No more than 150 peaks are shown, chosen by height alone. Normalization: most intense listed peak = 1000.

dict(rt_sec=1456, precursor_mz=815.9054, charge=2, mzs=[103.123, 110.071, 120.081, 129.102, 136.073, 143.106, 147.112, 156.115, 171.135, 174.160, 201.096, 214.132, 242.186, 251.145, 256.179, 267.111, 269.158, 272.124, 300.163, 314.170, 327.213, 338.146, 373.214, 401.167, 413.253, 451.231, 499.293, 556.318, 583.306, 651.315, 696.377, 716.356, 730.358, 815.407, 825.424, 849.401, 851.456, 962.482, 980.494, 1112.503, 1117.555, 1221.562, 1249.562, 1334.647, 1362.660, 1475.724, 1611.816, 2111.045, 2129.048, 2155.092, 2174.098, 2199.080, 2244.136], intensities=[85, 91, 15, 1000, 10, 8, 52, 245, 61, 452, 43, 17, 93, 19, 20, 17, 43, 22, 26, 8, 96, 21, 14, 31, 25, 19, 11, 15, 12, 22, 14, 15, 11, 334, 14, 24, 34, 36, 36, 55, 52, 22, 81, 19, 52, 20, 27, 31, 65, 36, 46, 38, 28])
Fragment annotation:
m/z 110.071: immonium H
m/z 120.081: immonium F
m/z 269.158: y2
m/z 272.124: b3
m/z 401.167: b4
m/z 651.315: b6
m/z 851.456: y7
m/z 962.482: y8-H2O
m/z 980.494: y8
m/z 1112.503: b10
m/z 1117.555: y9
m/z 1221.562: a11
m/z 1249.562: b11
m/z 1334.647: a12
m/z 1362.660: b12
m/z 1475.724: b13
Matches:
  AEAEIHEGFQHLLH 99%
Chemical formula: C73H107N21O22 | Calculated monoisotopic mass: 1629.7900 Da | Error: +3.9 ppm | Matched intensity: 17% | Cleavages seen: 9 of 13 | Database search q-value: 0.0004 | Residues whose order the peaks leave open: A1-A3, G8-Q10

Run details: Proteins were proteolysed with trypsin.